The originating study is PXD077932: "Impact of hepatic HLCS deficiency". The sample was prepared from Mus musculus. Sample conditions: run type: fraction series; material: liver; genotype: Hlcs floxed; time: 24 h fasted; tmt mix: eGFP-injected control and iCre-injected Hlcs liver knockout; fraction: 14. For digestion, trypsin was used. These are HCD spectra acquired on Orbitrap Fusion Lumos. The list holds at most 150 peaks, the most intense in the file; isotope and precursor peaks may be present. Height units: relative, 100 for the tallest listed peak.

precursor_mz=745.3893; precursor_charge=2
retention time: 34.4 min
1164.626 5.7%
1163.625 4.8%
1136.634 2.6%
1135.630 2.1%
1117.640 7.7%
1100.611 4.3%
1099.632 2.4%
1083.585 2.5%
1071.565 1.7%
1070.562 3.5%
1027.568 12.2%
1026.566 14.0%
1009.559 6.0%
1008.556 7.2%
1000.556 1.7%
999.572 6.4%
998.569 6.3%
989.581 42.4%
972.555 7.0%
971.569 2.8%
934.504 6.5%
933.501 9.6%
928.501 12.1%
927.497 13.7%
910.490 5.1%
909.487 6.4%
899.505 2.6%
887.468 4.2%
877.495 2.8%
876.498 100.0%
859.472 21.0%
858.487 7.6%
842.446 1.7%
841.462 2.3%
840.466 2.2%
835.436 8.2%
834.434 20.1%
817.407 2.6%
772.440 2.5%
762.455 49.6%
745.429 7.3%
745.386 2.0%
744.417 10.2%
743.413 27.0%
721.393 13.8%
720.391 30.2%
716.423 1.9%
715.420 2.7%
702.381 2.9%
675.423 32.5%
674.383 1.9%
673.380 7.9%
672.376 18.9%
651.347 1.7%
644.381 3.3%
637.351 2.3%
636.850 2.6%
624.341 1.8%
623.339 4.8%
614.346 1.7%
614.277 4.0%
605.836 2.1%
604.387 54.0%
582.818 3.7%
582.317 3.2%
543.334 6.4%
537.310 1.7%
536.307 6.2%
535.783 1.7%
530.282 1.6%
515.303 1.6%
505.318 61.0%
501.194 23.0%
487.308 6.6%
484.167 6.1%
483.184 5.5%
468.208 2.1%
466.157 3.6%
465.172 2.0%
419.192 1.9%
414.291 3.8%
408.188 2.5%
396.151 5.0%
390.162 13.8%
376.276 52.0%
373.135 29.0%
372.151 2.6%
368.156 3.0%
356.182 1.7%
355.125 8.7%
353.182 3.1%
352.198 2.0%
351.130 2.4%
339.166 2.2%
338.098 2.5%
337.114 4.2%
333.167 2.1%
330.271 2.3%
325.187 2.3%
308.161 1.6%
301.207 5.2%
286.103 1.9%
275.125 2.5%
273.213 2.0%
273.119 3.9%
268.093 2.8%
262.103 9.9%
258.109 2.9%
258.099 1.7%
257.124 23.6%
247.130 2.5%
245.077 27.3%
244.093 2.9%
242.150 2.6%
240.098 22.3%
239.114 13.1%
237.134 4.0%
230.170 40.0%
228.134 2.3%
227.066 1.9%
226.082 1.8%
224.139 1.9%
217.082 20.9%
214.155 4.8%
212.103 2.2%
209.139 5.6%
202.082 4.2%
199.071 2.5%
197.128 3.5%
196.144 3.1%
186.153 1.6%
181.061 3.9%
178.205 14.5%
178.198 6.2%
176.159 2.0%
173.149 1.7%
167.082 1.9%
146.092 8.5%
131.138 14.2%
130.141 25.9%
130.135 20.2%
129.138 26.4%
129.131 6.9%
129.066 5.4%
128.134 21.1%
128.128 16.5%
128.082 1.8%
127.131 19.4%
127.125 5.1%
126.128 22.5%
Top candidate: DEQQINSAVEK[TMT6plex]
Est. probability: 99%
Modifications: a TMT 6/10/11-plex tag on K11
Mass error: +1.2 ppm
Order not shown by the fragments: D1-E2
Fragment assignments: 876.498 [y6], 505.318 [y2], 604.387 [y3], 376.276 [y1], 762.455 [y5], 989.581 [y7], 230.170 [intact tag], 675.423 [y4], 373.135 [b3], 245.077 [b2], 129.138 [reporter ion], 130.141 [reporter ion], 257.124 [internal-QQ], 501.194 [b4], 126.128 [reporter ion], 240.098 [internal-EQ-H2O], 128.134 [reporter ion], 859.472 [y6-NH3], 217.082 [a2], 130.135 [reporter ion], 127.131 [reporter ion], 128.128 [reporter ion], 131.138 [reporter ion], 355.125 [b3-H2O], 1117.640 [y8], 858.487 [y6-H2O], 972.555 [y7-NH3], 129.131 [reporter ion], 487.308 [y2-H2O], 484.167 [b4-NH3], 483.184 [b4-H2O], 127.125 [reporter ion], 214.155 [internal-QI-CO], 1100.611 [y8-NH3], 202.082 [internal-NS], 614.277 [b5], 273.119 [internal-NSA], 258.109 [internal-EQ], 971.569 [y7-H2O], 877.495 [y6 isotope], 242.150 [internal-QI], 1099.632 [y8-H2O], 228.134 [internal-IN], 745.386 [precursor++], 227.066 [b2-H2O], 614.346 [y9-H2O++]